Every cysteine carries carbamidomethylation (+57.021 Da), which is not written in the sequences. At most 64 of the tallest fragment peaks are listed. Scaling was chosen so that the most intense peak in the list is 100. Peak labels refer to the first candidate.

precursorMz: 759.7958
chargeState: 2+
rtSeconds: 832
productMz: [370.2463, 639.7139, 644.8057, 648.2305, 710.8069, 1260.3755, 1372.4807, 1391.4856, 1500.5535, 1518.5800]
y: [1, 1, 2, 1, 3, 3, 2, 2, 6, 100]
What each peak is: 370.2463 (b3+); 648.2305 (y4+); 710.8069 (prec-H3PO4++); 1260.3755 (y8-NH3+); 1372.4807 (b9+); 1518.5800 (prec+)
Candidates:
  KLQEEY[Phospho]Y[Phospho]EEK, probable, 90%
Modified residues: phosphorylation on Y6 and phosphorylation on Y7; Chemical formula: C61H93N13O28P2; Calculated monoisotopic mass: 1517.5728 Da; Precursor error: +2.8 ppm; Cleavages seen: 3 of 9; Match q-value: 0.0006; Protein match: B-cell CLL/lymphoma 9-like protein (BCL9L, Q86UU0); Residues: 522-531; Species: Homo sapiens; Precursor neutral mass: 1517.577 Da; Order taken from the database: K1-Q3, E4-Y6, Y7-E9

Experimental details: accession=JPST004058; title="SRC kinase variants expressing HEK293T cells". Species of origin: Homo sapiens. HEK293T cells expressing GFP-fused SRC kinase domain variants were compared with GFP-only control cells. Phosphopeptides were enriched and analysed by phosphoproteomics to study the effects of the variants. Digest: trypsin.